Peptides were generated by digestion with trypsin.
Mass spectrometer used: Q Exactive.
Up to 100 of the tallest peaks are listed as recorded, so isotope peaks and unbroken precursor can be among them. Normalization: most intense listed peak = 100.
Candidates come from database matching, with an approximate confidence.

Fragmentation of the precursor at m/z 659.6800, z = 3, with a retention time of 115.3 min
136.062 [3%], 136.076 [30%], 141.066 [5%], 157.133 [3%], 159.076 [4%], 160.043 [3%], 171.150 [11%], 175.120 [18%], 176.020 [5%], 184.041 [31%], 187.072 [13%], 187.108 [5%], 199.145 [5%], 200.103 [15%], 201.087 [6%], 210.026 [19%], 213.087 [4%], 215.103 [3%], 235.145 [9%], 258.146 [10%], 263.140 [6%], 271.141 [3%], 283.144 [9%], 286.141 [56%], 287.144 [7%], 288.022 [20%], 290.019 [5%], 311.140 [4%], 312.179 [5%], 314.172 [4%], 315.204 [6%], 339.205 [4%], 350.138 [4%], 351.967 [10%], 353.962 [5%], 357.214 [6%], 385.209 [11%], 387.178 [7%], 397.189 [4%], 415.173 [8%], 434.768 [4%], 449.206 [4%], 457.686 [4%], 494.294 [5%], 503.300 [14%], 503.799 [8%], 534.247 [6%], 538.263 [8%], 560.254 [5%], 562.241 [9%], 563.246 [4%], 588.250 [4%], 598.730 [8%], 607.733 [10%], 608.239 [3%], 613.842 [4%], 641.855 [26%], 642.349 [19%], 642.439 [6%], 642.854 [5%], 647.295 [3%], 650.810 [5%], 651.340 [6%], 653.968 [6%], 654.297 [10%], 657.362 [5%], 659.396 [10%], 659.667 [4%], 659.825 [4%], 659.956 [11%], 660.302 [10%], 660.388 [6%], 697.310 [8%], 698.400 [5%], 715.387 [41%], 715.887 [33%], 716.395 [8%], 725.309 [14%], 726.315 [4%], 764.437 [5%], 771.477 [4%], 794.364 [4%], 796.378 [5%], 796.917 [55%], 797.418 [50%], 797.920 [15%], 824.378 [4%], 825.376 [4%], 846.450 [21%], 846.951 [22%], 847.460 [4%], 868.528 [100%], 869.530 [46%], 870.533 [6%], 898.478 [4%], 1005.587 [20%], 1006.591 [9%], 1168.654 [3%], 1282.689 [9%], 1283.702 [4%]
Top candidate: ADVVYFGGYHPEAGLILR - near certain, 99%
Calculated mass: 1976.0156 Da; Precursor error: +1.3 ppm; Bond coverage: 11 of 17; Precursor neutral mass: 1976.018 Da; Residues whose order the peaks leave open: A1-D2, A13-L17
Matched peaks:
m/z 136.076: immonium Y
m/z 159.076: a2
m/z 171.150: int VV-CO
m/z 175.120: y1
m/z 187.072: b2
m/z 187.108: int DV-CO
m/z 199.145: int VV
m/z 201.087: int EA
m/z 215.103: int DV
m/z 235.145: int VY-CO
m/z 258.146: a3
m/z 263.140: int VY
m/z 283.144: int YF-CO
m/z 286.141: b3
m/z 287.144: b3 13C
m/z 311.140: int YF
m/z 314.172: int DVV
m/z 357.214: a4
m/z 385.209: b4
m/z 415.173: int GGYH
m/z 434.768: y8 2+
m/z 494.294: y9-H2O 2+
m/z 503.300: y9 2+
m/z 503.799: y9 2+ 13C
m/z 641.855: y12 2+
m/z 642.439: y6
m/z 715.387: y13 2+
m/z 715.887: y13 2+ 13C
m/z 716.395: y13 2+ 13C2
m/z 771.477: y7
m/z 796.917: y14 2+
m/z 797.418: y14 2+ 13C
m/z 797.920: y14 2+ 13C2
m/z 846.450: y15 2+
m/z 846.951: y15 2+ 13C
m/z 847.460: y15 2+ 13C2
m/z 868.528: y8
m/z 869.530: y8 13C
m/z 870.533: y8 13C2
m/z 1005.587: y9
m/z 1006.591: y9 13C
m/z 1168.654: y10
m/z 1282.689: y12
m/z 1283.702: y12 13C